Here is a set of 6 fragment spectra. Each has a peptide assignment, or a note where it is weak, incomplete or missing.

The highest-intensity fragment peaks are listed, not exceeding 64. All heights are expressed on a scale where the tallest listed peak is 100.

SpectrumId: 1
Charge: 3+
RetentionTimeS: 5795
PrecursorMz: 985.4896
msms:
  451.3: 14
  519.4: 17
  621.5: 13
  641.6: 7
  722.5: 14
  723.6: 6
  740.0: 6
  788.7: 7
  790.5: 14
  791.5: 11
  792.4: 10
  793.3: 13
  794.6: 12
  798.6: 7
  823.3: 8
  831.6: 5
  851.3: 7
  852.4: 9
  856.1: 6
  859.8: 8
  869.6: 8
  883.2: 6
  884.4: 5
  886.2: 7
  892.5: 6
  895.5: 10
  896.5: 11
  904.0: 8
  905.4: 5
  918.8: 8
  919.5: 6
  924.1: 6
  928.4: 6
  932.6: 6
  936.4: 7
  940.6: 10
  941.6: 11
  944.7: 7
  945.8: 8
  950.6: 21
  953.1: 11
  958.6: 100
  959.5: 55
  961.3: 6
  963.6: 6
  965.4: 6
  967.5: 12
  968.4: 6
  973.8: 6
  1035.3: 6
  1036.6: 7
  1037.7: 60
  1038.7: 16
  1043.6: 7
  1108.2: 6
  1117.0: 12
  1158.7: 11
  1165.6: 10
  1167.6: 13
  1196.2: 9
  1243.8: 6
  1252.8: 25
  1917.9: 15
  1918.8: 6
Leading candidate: VVHASGDASYSAGDSGDAAAQPAFTGIK(+304.21) (confidence 0.90)
Mods: a TMTpro tag on K28
Protein match: Band 4.1-like protein 3 (EPB41L3, Q9Y2J2)
Neutral mass: 2953.447 Da
Order not fixed by the main ion series: V1-A12, G13-A19
Explained peaks: 451.3 (y1), 519.4 (y7^2+), 621.5 (y3), 722.5 (y4), 723.6 (y4 13C), 859.8 (b19^2+), 869.6 (y5), 895.5 (b20^2+), 896.5 (y16-H2O^2+), 905.4 (y16^2+), 940.6 (y6), 950.6 (b21-H2O^2+), 1037.7 (y7), 1038.7 (y7 13C), 1043.6 (b23^2+), 1117.0 (b24^2+), 1158.7 (b25-H2O^2+), 1165.6 (y8), 1167.6 (b25^2+), 1196.2 (b26^2+), 1252.8 (b27^2+), 1917.9 (b21), 1918.8 (b21 13C)

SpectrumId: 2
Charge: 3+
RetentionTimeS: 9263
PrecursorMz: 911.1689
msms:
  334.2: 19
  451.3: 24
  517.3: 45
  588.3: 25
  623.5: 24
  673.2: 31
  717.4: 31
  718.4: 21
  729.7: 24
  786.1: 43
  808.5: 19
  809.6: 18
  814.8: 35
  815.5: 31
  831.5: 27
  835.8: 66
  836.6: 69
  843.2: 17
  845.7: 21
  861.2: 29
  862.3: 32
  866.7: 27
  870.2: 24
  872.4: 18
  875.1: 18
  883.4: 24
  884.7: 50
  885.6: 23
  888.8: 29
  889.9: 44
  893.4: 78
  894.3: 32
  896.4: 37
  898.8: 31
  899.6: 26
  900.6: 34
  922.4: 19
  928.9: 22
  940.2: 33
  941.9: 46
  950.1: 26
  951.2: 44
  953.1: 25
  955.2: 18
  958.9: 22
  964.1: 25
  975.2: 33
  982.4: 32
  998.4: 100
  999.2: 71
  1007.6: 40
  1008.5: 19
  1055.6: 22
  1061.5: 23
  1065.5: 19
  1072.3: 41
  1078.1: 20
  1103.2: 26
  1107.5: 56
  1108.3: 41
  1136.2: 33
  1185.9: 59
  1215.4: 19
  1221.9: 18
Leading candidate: (+304.21)-LDVLEGEN(+0.98)AVLLVETLEAGVEGR as its M+1 isotope (confidence 0.75)
Neutral mass: 2730.485 Da (M+1 peak)
Explained peaks: 517.3 (y5), 588.3 (y6), 717.4 (y7), 835.8 (y16^2+ or b13^2+), 900.6 (y17^2+ or b14^2+), 928.9 (y18^2+), 951.2 (b15^2+), 1007.6 (b16^2+), 1072.3 (b17^2+), 1107.5 (b18^2+), 1136.2 (b19^2+), 1185.9 (b20^2+)

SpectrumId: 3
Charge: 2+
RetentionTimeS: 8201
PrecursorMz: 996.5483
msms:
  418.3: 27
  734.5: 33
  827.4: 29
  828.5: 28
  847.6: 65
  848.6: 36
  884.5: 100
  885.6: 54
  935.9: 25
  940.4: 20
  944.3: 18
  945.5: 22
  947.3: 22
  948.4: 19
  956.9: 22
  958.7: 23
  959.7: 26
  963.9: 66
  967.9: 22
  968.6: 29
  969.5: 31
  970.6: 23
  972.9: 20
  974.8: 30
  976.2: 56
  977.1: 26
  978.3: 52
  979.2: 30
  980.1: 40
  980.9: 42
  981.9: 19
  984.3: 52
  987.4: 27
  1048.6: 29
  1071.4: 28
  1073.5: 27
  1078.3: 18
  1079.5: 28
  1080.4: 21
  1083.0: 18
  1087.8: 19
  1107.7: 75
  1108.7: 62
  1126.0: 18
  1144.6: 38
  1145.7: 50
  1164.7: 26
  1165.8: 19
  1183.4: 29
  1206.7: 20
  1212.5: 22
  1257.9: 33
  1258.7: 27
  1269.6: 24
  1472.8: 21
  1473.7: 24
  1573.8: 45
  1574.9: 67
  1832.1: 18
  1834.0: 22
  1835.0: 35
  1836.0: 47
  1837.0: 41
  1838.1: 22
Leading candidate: (+304.21)-ITSQIFIGPTYYQR as its M+1 isotope (confidence 0.70)
Neutral mass: 1991.082 Da (M+1 peak)
Explained peaks: 418.3 (b1), 734.5 (b4), 827.4 (y6), 847.6 (b5), 848.6 (b5 13C), 884.5 (y7), 885.6 (y7 13C), 987.4 (precursor-H2O^2+), 1107.7 (b7), 1108.7 (b7 13C), 1144.6 (y9), 1164.7 (b8), 1165.8 (b8 13C), 1257.9 (y10), 1258.7 (y10 13C), 1472.8 (y12), 1473.7 (y12 13C), 1573.8 (y13)

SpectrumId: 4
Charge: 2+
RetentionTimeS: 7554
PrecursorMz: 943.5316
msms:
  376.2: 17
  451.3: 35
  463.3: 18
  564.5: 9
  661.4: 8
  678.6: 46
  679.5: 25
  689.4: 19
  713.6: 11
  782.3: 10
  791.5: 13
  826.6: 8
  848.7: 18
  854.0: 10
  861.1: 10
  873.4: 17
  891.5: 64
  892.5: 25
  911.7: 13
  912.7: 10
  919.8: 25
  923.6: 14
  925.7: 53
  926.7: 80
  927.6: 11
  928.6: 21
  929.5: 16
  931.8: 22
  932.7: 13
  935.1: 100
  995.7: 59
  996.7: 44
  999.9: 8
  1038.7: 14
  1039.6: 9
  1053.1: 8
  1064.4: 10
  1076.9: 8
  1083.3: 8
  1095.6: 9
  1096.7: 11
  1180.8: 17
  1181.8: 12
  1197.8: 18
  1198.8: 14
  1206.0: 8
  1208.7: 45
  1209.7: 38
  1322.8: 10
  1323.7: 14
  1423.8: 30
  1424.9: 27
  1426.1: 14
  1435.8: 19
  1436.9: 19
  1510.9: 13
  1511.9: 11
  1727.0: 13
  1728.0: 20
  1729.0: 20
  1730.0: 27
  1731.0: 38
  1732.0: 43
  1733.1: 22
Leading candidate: (+304.21)-ASPESDFGINLK(+304.21) (confidence 0.99)
Mods: a TMTpro tag on the N-terminus and a TMTpro tag on K12
Protein match: Neuroblast differentiation-associated protein AHNAK (AHNAK, Q09666)
Neutral mass: 1885.049 Da
Order not fixed by the main ion series: P3-E4, S5-D6
Explained peaks: 376.2 (b1), 451.3 (y1), 463.3 (b2), 564.5 (y2), 661.4 (a4), 678.6 (y3), 679.5 (y3 13C), 689.4 (b4), 791.5 (y4), 848.7 (y5), 873.4 (b6-H2O), 891.5 (b6), 892.5 (b6 13C), 995.7 (y6), 996.7 (y6 13C), 1038.7 (b7), 1039.6 (b7 13C), 1095.6 (b8), 1197.8 (y8), 1198.8 (y8 13C), 1208.7 (b9), 1209.7 (b9 13C), 1322.8 (b10), 1423.8 (y10), 1424.9 (y10 13C), 1435.8 (b11), 1436.9 (b11 13C), 1510.9 (y11), 1511.9 (y11 13C)

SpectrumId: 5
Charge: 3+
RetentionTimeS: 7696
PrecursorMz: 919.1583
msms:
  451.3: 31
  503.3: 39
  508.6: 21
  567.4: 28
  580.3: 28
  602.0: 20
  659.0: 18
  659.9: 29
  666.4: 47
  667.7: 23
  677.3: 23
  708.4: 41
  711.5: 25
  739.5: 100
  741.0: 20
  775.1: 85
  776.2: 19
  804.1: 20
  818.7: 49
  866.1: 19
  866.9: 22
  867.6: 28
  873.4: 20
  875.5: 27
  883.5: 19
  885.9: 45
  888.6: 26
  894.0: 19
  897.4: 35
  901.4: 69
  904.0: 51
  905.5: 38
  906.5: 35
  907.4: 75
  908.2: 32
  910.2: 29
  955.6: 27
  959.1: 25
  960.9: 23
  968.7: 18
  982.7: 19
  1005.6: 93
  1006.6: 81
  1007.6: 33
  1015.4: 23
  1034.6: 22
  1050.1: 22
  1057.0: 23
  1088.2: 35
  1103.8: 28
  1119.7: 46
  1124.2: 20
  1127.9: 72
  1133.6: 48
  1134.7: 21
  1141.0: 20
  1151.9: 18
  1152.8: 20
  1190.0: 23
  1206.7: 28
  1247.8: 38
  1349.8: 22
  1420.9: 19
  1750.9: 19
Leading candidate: (+304.21)-IEASLSEVSEAGASNPSLQEK(+304.21) as its M+1 isotope (confidence 0.99)
Mods: a TMTpro tag on the N-terminus and a TMTpro tag on K21
Protein match: Microtubule-actin cross-linking factor 1, isoforms 6/7 (MACF1, O94854)
Neutral mass: 2754.453 Da (M+1 peak)
Order not fixed by the main ion series: I1-S6, S9-E10, P16-L18
Explained peaks: 451.3 (y1), 503.3 (y6^2+), 567.4 (b8^2+), 580.3 (y2), 659.0 (y10-H2O^2+), 666.4 (b10-H2O^2+), 667.7 (y10^2+), 708.4 (y3), 739.5 (b12^2+), 775.1 (b13^2+), 818.7 (b14^2+), 875.5 (b15^2+), 905.5 (b6), 1005.6 (y6), 1034.6 (b7), 1088.2 (b19^2+), 1119.7 (y7), 1133.6 (b8), 1134.7 (b8 13C), 1152.8 (b20^2+), 1206.7 (y8), 1349.8 (b10), 1420.9 (b11)

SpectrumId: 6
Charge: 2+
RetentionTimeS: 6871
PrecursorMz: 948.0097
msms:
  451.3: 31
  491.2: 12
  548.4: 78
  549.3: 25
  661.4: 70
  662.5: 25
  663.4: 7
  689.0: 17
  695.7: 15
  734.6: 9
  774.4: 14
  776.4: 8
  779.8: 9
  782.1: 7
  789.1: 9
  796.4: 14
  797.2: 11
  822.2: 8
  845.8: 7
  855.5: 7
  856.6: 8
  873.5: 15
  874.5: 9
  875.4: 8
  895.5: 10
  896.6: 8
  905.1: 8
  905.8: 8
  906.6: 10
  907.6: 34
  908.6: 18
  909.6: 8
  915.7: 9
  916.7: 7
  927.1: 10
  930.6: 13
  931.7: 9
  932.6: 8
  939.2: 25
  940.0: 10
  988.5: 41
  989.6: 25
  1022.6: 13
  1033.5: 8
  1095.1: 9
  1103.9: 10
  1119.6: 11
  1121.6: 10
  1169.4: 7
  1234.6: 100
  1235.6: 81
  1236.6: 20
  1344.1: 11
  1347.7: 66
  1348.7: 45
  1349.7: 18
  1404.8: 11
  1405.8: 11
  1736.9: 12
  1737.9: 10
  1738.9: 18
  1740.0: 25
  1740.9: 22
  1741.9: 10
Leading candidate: (+304.21)-GEGPEVDMN(+0.98)LPK(+304.21) (confidence 0.99)
Mods: a TMTpro tag on the N-terminus, deamidation on N9 and a TMTpro tag on K12
Protein match: Neuroblast differentiation-associated protein AHNAK (AHNAK, Q09666)
Neutral mass: 1894.005 Da
Order not fixed by the main ion series: G1-E2, P4-E5
Explained peaks: 451.3 (y1), 491.2 (b2), 548.4 (y2), 549.3 (y2 13C), 661.4 (y3), 662.5 (y3 13C), 774.4 (b5), 776.4 (y4), 855.5 (b6-H2O), 873.5 (b6), 874.5 (b6 13C), 907.6 (y5), 908.6 (y5 13C), 939.2 (precursor-H2O^2+), 988.5 (b7), 989.6 (b7 13C), 1022.6 (y6), 1119.6 (b8), 1121.6 (y7), 1234.6 (b9), 1235.6 (b9 13C), 1347.7 (y9), 1348.7 (y9 13C), 1404.8 (y10), 1405.8 (y10 13C)

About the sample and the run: The sample is from Homo sapiens. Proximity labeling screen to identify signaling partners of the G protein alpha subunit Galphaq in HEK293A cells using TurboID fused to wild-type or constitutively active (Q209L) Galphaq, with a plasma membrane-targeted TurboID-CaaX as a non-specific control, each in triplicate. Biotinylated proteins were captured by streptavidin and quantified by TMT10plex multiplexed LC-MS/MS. The protease here was trypsin. The instrument was Orbitrap Fusion, and the fragmentation method was CID. Low-resolution MS/MS; allow 0.5 m/z on fragment masses.